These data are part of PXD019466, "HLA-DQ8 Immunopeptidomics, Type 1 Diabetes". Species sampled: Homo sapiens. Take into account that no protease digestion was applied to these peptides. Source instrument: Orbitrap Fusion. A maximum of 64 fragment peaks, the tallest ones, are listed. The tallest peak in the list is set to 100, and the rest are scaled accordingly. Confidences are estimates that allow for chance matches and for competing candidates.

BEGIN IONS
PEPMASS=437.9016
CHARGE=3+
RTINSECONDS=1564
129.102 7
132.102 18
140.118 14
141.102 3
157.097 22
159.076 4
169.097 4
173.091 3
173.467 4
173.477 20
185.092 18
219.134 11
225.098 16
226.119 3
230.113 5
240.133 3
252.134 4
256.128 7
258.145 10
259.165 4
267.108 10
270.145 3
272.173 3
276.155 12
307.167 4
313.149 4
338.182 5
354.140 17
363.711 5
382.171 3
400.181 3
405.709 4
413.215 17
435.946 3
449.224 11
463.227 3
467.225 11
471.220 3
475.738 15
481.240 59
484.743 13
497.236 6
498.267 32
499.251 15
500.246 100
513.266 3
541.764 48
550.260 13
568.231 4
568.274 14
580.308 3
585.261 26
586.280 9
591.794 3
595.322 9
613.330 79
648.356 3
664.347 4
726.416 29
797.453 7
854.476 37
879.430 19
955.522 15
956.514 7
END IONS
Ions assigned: y2 +EK (276.155), y3 +H (413.215), y4 +S (500.246), y5 +I (613.330), y5 2+ (307.167), y6 +L (726.416), y6 2+ (363.711), y7 +A (797.453), y8 +G (854.476), y9 +T (955.522), b2 +SP (185.092), b3 +A (256.128), b7 (586.280), y1-H2O (129.102), y2-H2O (258.145), y5-H2O (595.322), b6-H2O (497.236), b7-H2O (568.274), a2 (157.097), internal-PA-CO (141.102), internal-TG (159.076), internal-PA (169.097), internal-AT (173.091), internal-SH (225.098), internal-TGA (230.113), internal-PAT-H2O (252.134), internal-HE (267.108), internal-PAT (270.145), internal-ISH (338.182), internal-SHE (354.140), internal-ISHE (467.225), internal-PATTGA (499.251)
Best candidate: SPATTGALISHEK (0.99)
PTMs: none | Calculated mass: 1310.6830 Da | Explained intensity: 58% | Cleavages seen: 10 of 12 | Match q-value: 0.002 | Protein match: Huntingtin (HTT, P42858) | Residues: 2584-2596 | Protein's organism: Homo sapiens | Observed mass: 1310.683 Da